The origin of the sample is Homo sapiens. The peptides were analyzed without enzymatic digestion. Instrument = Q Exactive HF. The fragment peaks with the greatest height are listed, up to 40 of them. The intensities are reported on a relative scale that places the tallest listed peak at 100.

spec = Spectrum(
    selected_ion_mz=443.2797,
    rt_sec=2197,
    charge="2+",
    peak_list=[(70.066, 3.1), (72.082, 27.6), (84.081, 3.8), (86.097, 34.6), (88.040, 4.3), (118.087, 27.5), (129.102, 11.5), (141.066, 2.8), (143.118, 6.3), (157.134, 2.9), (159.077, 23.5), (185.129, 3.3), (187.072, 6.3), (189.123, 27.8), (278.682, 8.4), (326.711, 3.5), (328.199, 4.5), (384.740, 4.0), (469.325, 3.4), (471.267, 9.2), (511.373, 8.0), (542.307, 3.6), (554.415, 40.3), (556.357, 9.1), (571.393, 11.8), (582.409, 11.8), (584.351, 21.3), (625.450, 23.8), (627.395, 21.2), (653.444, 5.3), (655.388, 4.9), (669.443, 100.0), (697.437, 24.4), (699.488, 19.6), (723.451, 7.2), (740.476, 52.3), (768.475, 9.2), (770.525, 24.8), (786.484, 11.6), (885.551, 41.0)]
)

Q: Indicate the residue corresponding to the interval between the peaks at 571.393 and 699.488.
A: Spacing 128.095 -> lysine (K), residue mass 128.095.

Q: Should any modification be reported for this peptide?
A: No, nothing to report.

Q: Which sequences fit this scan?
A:
#1 DAKRLIAV	near certain, 99%

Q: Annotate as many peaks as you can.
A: 72.082 -> imm(V); 84.081 -> imm(K-NH3); 86.097 -> imm(L/I); 88.040 -> a(1); 118.087 -> y(1); 157.134 -> internal IA-CO; 159.077 -> a(2); 185.129 -> internal IA; 187.072 -> b(2); 189.123 -> y(2); 384.740 -> b(7) 2+; 469.325 -> internal AKRL; 471.267 -> b(4); 511.373 -> internal KRLI; 556.357 -> a(5); 571.393 -> y(5); 584.351 -> b(5); 669.443 -> a(6); 697.437 -> b(6); 699.488 -> y(6); 740.476 -> a(7); 768.475 -> b(7); 770.525 -> y(7); 885.551 -> precursor

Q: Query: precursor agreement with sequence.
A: From the calculated m/z, 443.2795, an error of +0.6 ppm follows.

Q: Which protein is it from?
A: E3 ubiquitin-protein ligase RNF213 (RNF213, Q63HN8), residues 1077 to 1084.

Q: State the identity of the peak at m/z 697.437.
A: The ion b(6) accounts for m/z 697.437: the first 6 residues (DAKRLI), charge 1+.